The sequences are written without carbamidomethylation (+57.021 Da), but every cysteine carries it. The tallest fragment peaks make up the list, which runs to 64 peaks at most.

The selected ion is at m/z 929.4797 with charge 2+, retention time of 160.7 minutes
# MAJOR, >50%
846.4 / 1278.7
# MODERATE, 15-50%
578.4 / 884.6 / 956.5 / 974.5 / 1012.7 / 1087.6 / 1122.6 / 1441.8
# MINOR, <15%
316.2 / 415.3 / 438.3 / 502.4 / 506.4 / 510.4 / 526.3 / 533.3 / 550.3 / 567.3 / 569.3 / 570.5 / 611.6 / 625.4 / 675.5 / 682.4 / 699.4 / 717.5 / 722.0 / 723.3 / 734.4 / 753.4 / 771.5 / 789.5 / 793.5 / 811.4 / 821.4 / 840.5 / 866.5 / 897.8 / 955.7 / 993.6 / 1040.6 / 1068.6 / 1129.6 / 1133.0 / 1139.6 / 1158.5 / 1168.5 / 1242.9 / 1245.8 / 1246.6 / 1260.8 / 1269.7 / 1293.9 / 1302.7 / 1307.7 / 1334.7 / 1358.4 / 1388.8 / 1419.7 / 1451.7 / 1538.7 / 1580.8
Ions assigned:
y4	506.4
b6-18	682.4
b7-18	753.4
b7	771.5
y8	846.4
b8-18	866.5
b8	884.6
y9-18	956.5
y9	974.5
b9	1012.7
y10	1087.6
y11	1158.5
y12	1245.8
y12 isotope	1246.6
b13-18	1334.7
b14	1451.7
b15	1580.8
Interpretation: LAEWISALQPGDAVEMK (99%)
Modifications: none | Molecular formula: C83H132N20O26S | Monoisotopic mass: 1856.9342 Da | Precursor mass error: +5.7 ppm | Matched intensity: 38% | Bond coverage: 8 of 16 | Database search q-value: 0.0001 | Precursor neutral mass: 1856.945 Da

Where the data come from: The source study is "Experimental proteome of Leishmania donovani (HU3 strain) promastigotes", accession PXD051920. The sample originates from Leishmania donovani. Mid-log promastigotes lysed in SDS/urea buffer; S-Trap trypsin digestion or short-run SDS-PAGE in-gel digestion with trypsin or chymotrypsin; C18 desalting; nanoLC (180 min gradient, C18) on LTQ-Orbitrap Velos Pro, top-20 DDA with dynamic exclusion. Sample conditions: strain: HU3; material: promastigote cells; time: mid-logarithmic growth phase; medium: RPMI with 10% fetal bovine serum and hemin. The peptides come from proteins digested with trypsin. Measurements were performed with LTQ Orbitrap Velos as the instrument. Fragment m/z values are accurate only to about 0.5.